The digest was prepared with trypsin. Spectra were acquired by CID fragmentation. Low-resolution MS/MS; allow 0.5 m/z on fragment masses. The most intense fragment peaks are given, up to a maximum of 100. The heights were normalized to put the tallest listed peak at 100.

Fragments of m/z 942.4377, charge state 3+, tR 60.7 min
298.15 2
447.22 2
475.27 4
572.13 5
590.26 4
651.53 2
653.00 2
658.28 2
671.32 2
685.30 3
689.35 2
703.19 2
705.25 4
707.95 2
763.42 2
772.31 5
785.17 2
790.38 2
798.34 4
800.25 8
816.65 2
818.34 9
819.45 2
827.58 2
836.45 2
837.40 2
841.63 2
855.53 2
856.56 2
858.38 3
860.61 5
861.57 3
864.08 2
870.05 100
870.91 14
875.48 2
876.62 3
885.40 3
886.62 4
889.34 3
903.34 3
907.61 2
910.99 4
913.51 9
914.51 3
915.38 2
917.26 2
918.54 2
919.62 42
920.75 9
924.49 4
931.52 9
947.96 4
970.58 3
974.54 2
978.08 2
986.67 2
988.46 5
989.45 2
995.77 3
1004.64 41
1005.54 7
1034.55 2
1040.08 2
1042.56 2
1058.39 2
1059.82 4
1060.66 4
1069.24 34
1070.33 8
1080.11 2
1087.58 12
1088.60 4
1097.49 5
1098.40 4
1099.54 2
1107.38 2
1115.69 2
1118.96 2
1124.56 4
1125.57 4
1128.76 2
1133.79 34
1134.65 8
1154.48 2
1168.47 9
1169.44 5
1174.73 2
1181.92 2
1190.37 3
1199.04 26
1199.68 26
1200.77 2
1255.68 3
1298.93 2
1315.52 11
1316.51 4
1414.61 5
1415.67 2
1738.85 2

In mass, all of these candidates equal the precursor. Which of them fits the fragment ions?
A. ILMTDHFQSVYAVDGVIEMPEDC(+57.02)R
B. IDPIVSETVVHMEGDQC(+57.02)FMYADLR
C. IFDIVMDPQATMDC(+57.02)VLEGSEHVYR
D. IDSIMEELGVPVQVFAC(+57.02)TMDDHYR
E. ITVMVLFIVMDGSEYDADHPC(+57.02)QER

(D)

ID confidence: firm
Marked peaks:
475.27,y3
590.26,y4
705.25,y5
1097.49,y8
1168.47,y9
1315.52,y10
658.28,y10 2+
1414.61,y11
1738.85,y14
870.05,y14 2+
919.62,y15 2+
947.96,y16 2+
1004.64,y17 2+
1069.24,y18 2+
1133.79,y19 2+
1199.04,y20 2+
689.35,b6
818.34,b7
931.52,b8
988.46,b9
1087.58,b10
913.51,b8-H2O
790.38,a7
819.45,b7 M+1
914.51,b8-H2O M+1
989.45,b9 M+1
1088.60,b10 M+1
1098.40,y8 M+1
1169.44,y9 M+1
1316.51,y10 M+1
1415.67,y11 M+1